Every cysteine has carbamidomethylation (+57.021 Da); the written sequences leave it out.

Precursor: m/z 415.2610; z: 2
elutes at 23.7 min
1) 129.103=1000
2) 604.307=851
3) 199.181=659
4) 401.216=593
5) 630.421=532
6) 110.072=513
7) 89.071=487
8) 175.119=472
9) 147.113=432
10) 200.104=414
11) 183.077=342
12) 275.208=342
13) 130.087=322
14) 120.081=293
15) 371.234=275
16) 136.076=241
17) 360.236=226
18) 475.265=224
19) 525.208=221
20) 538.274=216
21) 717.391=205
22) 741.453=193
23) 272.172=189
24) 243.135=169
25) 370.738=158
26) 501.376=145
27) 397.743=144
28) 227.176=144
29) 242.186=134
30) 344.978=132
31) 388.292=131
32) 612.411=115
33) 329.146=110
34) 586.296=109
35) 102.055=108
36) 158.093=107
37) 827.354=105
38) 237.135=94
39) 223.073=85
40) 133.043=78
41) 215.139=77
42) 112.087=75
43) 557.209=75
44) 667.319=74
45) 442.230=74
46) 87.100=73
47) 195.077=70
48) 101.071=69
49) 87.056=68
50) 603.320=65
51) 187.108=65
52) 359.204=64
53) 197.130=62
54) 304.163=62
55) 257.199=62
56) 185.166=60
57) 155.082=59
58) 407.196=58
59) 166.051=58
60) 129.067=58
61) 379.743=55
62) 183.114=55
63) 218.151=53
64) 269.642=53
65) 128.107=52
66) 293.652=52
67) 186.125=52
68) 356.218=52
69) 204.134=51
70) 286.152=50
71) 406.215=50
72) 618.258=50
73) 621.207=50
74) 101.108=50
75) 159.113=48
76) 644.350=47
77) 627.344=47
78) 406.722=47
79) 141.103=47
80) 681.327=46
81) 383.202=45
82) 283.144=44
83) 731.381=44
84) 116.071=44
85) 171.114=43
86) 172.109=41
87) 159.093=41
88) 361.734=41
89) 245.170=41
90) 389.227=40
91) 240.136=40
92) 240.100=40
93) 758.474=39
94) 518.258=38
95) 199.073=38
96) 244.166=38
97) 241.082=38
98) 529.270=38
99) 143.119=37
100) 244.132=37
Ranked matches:
1) AQELIKK, 99%
Mass error: +0.7 ppm; Bonds covered: 6 of 6; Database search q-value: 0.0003; Order not shown by the fragments: none
Ions assigned:
* 101.07 = imm Q
* 101.11 = imm K
* 102.06 = imm E
* 129.10 = y1-H2O
* 130.09 = y1-NH3
* 147.11 = y1
* 172.11 = a2
* 183.08 = b2-NH3
* 200.10 = b2
* 257.20 = y2-H2O
* 275.21 = y2
* 329.15 = b3
* 356.22 = internal-ELI
* 370.74 = y6-H2O²⁺
* 379.74 = y6²⁺
* 388.29 = y3
* 442.23 = b4
* 501.38 = y4
* 612.41 = y5-H2O
* 630.42 = y5
* 741.45 = y6-NH3
* 758.47 = y6

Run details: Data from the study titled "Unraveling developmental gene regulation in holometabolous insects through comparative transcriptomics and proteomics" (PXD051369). Taxonomy: Bombyx mori. Digestion: trypsin. Data were collected with HCD fragmentation on Orbitrap Exploris 480.